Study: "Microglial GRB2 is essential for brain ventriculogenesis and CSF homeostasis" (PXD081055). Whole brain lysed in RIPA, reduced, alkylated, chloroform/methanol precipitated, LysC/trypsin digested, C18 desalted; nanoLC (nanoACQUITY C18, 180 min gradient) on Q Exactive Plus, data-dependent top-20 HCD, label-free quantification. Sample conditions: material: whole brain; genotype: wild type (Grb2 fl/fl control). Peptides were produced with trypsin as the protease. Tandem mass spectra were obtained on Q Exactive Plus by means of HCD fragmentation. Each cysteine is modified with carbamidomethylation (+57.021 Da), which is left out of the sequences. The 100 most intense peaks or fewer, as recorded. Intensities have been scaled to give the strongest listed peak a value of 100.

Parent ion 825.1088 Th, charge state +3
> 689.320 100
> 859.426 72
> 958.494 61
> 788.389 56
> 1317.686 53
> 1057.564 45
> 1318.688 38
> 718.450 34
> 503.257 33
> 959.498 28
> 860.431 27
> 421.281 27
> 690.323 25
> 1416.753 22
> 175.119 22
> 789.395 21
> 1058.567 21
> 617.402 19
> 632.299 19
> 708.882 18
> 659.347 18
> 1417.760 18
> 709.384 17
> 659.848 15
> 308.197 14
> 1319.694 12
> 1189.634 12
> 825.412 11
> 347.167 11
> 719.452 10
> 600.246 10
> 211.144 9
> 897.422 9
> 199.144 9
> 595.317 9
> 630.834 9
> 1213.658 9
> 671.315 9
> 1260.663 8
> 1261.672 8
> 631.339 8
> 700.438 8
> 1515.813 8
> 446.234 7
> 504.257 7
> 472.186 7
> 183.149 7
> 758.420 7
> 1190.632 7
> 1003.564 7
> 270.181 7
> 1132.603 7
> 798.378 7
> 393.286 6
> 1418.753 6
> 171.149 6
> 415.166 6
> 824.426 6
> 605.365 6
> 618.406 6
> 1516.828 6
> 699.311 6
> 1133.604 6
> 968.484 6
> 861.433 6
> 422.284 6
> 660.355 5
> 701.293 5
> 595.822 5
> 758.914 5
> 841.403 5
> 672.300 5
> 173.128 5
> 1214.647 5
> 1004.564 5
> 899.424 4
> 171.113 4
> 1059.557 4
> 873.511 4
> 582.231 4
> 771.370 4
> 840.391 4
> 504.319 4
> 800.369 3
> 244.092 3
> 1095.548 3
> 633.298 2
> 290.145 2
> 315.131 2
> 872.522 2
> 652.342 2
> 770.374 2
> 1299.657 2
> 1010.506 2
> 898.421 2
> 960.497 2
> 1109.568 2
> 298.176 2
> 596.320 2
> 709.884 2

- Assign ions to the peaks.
  internal VA 171.113, internal VV-CO 171.149, y1 175.119, a2 183.149, internal VV 199.144, b2 211.144, internal GEG 244.092, internal VVA 270.181, y2 290.145, internal PVT 298.176, b3 308.197, internal EGAG 315.131, y3 347.167, a4 393.286, internal PGME 415.166, b4 421.281, b4 M+1 422.284, y4 446.234, internal PGMEG 472.186, y5 503.257, y5 M+1 504.257, internal PPLPV 504.319, internal PPLPVT 605.365, b6 617.402, b6 M+1 618.406, y6 632.299, y6 M+1 633.298, y7-H2O 671.315, y7-NH3 672.300, y7 689.320, y7 M+1 690.323, b7-H2O 700.438, b7 718.450, b7 M+1 719.452, y8-H2O 770.374, y8 788.389, y8 M+1 789.395, y9 859.426, y9 M+1 860.431, y9 M+2 861.433, b9 872.522, y10 958.494, y10 M+1 959.498, y10 M+2 960.497, b10 1003.564, b10 M+1 1004.564, y11 1057.564, y11 M+1 1058.567, b11 1132.603, b11 M+1 1133.604, b12 1189.634, b12 M+1 1190.632, y13 1213.658, b13 1260.663, b13 M+1 1261.672, b14 1317.686, b14 M+1 1318.688, b14 M+2 1319.694, b15 1416.753, b15 M+1 1417.760, b15 M+2 1418.753, b16 1515.813, b16 M+1 1516.828

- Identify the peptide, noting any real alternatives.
  LPPLPVTPGMEGAGVVVAVGEGVGDR
Conf.: good
Not ruled out: PLPLPVTPGMEGAGVVVAVGEGVGDR (speculative)
The order of two neighbouring residues is in doubt.

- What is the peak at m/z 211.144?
  m/z 211.144 represents b2, namely the first 2 residues (LP), charge 1+.